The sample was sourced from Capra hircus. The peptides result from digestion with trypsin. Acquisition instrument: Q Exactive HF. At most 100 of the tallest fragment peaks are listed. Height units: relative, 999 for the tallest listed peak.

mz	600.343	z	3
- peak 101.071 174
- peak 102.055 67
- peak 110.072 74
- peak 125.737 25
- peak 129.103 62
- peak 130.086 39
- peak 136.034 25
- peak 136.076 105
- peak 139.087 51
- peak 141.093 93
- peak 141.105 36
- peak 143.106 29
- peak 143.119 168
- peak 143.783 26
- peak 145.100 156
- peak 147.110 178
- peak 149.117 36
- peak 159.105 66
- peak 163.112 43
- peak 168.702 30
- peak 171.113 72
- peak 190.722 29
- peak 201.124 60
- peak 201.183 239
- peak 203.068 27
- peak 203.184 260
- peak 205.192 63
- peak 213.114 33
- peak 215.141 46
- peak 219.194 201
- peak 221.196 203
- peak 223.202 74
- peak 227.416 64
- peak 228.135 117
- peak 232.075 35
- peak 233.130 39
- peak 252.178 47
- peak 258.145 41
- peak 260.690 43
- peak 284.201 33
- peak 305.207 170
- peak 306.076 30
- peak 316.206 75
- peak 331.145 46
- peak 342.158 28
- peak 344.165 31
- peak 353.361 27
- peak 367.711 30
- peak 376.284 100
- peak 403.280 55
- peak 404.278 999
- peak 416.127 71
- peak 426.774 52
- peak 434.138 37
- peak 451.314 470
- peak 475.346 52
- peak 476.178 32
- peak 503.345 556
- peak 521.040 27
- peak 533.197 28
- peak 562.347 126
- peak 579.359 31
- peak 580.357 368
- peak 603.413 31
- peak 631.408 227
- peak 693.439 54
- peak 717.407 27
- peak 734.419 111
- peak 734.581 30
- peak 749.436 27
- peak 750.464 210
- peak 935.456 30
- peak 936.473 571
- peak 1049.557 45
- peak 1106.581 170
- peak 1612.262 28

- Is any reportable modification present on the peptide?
  Yes, specifically an iTRAQ 8-plex tag on the N-terminus and an iTRAQ 8-plex tag on K11.

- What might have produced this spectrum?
  (+304.21)-VVQCSDLGLEK(+304.21)
Confidence: high

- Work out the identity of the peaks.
  - 404.278: b1
- 936.473: b6
- 503.345: b2
- 451.314: y1
- 580.357: y2
- 631.408: b3
- 750.464: y4
- 101.071: immonium Q
- 1106.581: b8
- 562.347: y2-H2O
- 228.135: internal VQ
- 734.419: b4
- 376.284: a1
- 171.113: internal LG
- 102.055: immonium E
- 693.439: y3
- 475.346: a2
- 331.145: internal VQC
- 1049.557: b7
- 232.075: internal QC
- 603.413: a3
- 306.076: internal CSD

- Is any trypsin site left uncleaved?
  There are none.

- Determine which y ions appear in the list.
  y1, y2, y3 and y4.

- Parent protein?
  Decorin (A0A8C2RH96), residues 65 to 75; the same sequence is also encoded elsewhere (other genes: 7).